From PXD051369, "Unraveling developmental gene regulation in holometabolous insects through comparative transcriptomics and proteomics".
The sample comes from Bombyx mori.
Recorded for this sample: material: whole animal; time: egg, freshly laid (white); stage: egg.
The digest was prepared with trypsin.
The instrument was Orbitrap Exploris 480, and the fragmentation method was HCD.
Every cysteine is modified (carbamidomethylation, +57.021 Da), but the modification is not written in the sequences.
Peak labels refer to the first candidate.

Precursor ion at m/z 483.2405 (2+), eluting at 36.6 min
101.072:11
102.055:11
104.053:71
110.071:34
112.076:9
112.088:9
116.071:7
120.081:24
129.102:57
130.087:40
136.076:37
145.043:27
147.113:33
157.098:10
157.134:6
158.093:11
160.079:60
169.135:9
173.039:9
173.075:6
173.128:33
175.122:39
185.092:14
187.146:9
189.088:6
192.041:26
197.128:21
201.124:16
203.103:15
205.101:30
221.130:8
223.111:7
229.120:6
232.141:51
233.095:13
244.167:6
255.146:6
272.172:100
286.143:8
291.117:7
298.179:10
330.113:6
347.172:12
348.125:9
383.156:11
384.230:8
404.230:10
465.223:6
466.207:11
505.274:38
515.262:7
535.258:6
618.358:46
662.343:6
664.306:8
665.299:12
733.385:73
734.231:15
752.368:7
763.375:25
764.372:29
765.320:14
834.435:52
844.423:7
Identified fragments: 175.122 [y1 +R], 404.230 [y3 +QT], 505.274 [y4 +T], 618.358 [y5 +L], 733.385 [y6 +D], 834.435 [y7 +T], 233.095 [b2 +MT], 348.125 [b3 +D], 158.093 [y1-NH3], 330.113 [b3-H2O], 205.101 [a2], 101.072 [immonium Q], 104.053 [immonium M], 112.088 [immonium R-NH3]
Suggested sequence: MTDLTQTR 0.99
Elemental formula: C38H68N12O15S
Calculated mass: 964.4648 Da
Cleavages seen: 6 of 7
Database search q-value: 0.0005
Protein: Ubiquitin conjugation factor E4 B (A0A8R2ALX6)
Protein positions: 118-125
Species: Bombyx mori
Residues whose order the peaks leave open: Q6-T7